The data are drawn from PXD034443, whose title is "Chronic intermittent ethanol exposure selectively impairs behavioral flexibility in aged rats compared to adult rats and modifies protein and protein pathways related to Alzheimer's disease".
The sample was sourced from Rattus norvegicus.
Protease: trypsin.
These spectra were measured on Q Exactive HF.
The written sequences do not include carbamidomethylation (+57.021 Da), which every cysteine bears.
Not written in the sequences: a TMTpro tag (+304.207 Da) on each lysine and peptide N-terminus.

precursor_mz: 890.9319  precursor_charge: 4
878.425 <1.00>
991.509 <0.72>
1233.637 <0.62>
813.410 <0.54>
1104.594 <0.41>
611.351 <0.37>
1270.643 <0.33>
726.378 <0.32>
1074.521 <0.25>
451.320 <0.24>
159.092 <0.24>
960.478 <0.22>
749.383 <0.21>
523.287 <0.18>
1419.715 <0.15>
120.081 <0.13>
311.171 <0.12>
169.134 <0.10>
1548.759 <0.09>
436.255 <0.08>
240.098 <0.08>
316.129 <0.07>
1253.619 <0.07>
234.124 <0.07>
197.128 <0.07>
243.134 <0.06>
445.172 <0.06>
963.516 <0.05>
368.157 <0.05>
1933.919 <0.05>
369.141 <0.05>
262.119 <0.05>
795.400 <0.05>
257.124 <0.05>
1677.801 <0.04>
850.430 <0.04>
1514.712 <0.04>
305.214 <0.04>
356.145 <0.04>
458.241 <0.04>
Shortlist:
* MSPEEILEWEEQQLDEPVNFSDCK, 0.99
Mods: only the fixed ones; Molecular formula: C143[13C]14H240N32[15N]4O53S2; Matched intensity: 98%; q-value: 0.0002; Source protein: Chloride channel protein 2 (Clcn2, P35525); Protein positions: 775-798; Taxon: Rattus norvegicus; Measured neutral mass: 3559.698 Da; Order taken from the database: P3-E4, D15-E16, P17-V18
Fragment ions:
y1: 451.320
y2: 611.351
y3: 726.378
y4: 813.410
y5: 960.478
y6: 1074.521
y8: 1270.643
y10: 1514.712
b1: 436.255
b2: 523.287
b4: 749.383
b5: 878.425
b6: 991.509
b7: 1104.594
b8: 1233.637
b9: 1419.715
b10: 1548.759
b11: 1677.801
b13: 1933.919
y4-H2O: 795.400
y8-NH3: 1253.619
a5: 850.430
a6: 963.516
int. PV-CO: 169.134
int. PV: 197.128
int. NF-CO: 234.124
int. EI: 243.134
int. QQ: 257.124
int. NF: 262.119
int. PVN: 311.171
int. EW: 316.129
int. PEE: 356.145
int. EWE: 445.172
int. PVNF: 458.241
Imm-F: 120.081
Imm-W: 159.092
intact tag: 305.214